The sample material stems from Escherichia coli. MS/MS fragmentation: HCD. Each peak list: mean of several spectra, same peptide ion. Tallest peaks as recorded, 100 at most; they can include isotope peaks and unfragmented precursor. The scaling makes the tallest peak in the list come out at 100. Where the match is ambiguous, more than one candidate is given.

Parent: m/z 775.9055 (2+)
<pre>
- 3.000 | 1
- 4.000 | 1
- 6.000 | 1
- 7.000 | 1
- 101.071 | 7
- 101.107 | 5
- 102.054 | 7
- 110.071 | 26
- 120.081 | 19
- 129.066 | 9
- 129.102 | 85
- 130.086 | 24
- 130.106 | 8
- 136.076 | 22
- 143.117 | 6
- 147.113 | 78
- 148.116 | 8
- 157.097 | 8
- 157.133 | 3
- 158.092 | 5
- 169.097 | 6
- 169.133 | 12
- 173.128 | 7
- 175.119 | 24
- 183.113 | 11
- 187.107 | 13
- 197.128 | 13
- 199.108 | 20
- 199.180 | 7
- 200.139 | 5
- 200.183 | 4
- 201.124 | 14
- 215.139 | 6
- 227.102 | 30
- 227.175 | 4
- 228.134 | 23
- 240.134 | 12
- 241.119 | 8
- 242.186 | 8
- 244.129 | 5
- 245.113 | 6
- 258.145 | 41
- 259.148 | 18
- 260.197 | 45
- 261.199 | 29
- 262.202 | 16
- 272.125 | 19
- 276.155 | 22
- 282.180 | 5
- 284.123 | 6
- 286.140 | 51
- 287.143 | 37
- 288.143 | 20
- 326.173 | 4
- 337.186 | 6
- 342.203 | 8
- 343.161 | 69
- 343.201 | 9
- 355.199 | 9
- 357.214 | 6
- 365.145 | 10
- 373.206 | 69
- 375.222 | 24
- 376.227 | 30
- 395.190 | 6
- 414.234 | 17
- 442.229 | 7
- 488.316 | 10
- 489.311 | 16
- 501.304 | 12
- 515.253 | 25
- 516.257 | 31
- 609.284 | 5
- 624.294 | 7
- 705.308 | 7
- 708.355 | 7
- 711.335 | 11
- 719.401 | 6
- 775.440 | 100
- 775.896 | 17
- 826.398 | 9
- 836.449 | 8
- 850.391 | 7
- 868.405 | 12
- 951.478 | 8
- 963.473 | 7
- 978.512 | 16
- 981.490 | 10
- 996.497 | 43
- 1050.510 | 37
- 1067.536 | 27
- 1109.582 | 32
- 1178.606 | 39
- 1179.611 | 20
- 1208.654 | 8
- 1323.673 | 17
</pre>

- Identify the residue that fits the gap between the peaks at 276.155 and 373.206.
  Peak-to-peak difference 97.051; matches proline (P), residue mass 97.053.

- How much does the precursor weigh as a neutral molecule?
  It is 1549.796 Da, since (m/z − 1.00728) × 2 gives that value.

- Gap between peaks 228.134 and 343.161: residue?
  The match is aspartate (D): gap 115.027, residue mass 115.027.

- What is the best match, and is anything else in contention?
  AGVDVLGISTDKPEK + a sodium ion in place of a proton (+21.982 Da) (site open) (0.99)

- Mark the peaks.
  101.071: a2; 101.107: imm(K); 102.054: imm(E); 129.066: b2; 129.102: y1-18; 130.086: y1-17; 130.106: y1-18+i; 147.113: y1; 148.116: y1+i; 157.097: internal GV; 173.128: internal IS-28; 183.113: internal IS-18; 199.108: internal PE-28; 200.139: a3; 201.124: internal IS; 227.102: internal PE; 228.134: b3; 258.145: y2-18; 272.125: internal GVD; 276.155: y2; 343.161: b4; 355.199: y3-18; 373.206: y3; 414.234: a5; 442.229: b5; 501.304: y4; 775.896: parent^2; 826.398: y7; 996.497: y9; 1050.510: b11; 1109.582: y10; 1178.606: b12; 1179.611: b12+i; 1208.654: y11; 1323.673: y12

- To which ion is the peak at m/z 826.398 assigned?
  The ion y7 accounts for m/z 826.398: the last 7 residues (STDKPEK), charge 1+.

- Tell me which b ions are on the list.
  b2, b3, b4, b5, b11 and b12.

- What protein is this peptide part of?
  Peroxiredoxin Bcp (bcp, P0AE52), residues 63 to 77.